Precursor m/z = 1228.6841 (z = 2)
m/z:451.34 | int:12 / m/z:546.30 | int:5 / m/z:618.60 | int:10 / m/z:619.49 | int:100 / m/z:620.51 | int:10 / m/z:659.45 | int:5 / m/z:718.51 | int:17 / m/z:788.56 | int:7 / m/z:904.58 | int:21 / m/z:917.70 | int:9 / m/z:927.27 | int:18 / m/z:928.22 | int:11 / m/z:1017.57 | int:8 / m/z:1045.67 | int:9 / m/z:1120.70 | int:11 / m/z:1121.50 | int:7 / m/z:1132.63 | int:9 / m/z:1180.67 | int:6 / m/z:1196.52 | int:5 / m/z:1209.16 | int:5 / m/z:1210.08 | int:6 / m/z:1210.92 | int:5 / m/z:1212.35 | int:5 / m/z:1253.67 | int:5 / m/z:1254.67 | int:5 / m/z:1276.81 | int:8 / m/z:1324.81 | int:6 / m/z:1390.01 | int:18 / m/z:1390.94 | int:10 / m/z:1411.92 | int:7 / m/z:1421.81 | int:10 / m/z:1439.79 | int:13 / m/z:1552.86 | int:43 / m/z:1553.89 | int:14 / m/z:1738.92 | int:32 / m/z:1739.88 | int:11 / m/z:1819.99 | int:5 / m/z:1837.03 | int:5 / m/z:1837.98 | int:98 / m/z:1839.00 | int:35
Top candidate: (tmtpro)-QIIEEQSGSYIWVPAK(tmtpro) [0.99]
Mass error: -2.9 ppm
Share of listed intensity explained: 80%
Cleavages seen: 12 of 15
Taxon: Homo sapiens
Precursor neutral mass: 2455.354 Da
Order taken from the database: Q1-I2, G8-S9, P14-A15
Ion assignments: 619.49 (y3), 1837.98 (b13), 1552.86 (b11), 1839.00 (b13 M+1), 1738.92 (b12), 904.58 (y5), 718.51 (y4), 1553.89 (b11 M+1), 1439.79 (b10), 451.34 (y1), 1739.88 (b12 M+1), 620.51 (y3 M+1), 1421.81 (b10-H2O), 1045.67 (b6), 1132.63 (b7), 917.70 (b5), 1017.57 (y6 or a6), 1276.81 (b9), 1411.92 (y10), 788.56 (b4), 1324.81 (y9), 1180.67 (y7), 659.45 (b3), 546.30 (b2), 1819.99 (b13-H2O)

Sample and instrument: Species sampled: Homo sapiens. Recorded for this sample: strain: HEK293A; material: cells; extract: streptavidin pulldown of biotinylated proteins; multiplexed conditions: Galphaq(Q209L)-TurboID, Galphaq(wild type)-TurboID, TurboID-CaaX control. Proteolysis was carried out with trypsin. Acquired on Orbitrap Fusion with CID. Low-resolution MS/MS; allow 0.5 m/z on fragment masses.